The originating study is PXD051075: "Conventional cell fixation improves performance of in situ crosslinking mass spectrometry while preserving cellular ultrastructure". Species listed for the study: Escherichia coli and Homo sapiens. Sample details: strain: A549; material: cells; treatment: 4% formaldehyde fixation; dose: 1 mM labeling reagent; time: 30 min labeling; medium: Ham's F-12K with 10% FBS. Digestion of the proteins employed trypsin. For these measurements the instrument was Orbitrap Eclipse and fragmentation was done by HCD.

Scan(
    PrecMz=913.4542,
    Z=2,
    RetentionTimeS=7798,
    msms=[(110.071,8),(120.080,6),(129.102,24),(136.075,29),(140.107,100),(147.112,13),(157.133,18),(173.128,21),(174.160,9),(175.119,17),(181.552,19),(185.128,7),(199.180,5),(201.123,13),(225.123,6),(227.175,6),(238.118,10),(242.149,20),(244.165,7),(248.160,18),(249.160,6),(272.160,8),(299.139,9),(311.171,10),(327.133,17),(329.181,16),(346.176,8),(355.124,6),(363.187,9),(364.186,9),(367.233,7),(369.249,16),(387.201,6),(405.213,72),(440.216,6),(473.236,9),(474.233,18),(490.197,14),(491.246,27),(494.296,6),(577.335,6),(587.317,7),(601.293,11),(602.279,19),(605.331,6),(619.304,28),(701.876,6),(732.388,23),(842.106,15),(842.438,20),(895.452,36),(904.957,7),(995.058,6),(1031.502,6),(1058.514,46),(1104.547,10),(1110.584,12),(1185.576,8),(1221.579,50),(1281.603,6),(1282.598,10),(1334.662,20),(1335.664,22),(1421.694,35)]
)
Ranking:
1) YGK[+56.0262]SLYYYIQQDTK	strong, 90%
Modified residues: propionylation on K3; Chemical formula: C86H124N18O26; Theoretical neutral mass: 1824.8934 Da; Matched intensity: 66%; Cleavages seen: 11 of 13; Neutral mass: 1824.894 Da; Order taken from the database: Y1-K3
Fragment matches: 147.112 -> y1, 248.160 -> y2, 363.187 -> y3, 491.246 -> y4, 619.304 -> y5, 732.388 -> y6, 895.452 -> y7, 1058.514 -> y8, 1221.579 -> y9, 1334.662 -> y10, 1421.694 -> y11, 405.213 -> b3, 605.331 -> b5, 1335.664 -> b10, 129.102 -> y1-H2O, 473.236 -> y4-H2O, 601.293 -> y5-H2O, 602.279 -> y5-NH3, 387.201 -> b3-H2O, 474.233 -> b4-H2O, 587.317 -> b5-H2O, 577.335 -> a5, 173.128 -> SL-CO internal, 201.123 -> SL internal, 242.149 -> GK[+56.0262] internal, 244.165 -> K[+56.0262]S-CO internal, 272.160 -> K[+56.0262]S internal, 299.139 -> YY-CO internal, 311.171 -> GK[+56.0262]S-H2O internal, 327.133 -> YY internal, 329.181 -> GK[+56.0262]S internal, 346.176 -> SLY-H2O internal, 364.186 -> SLY internal, 440.216 -> LYY internal, 490.197 -> YYY internal, 136.075 -> imm Y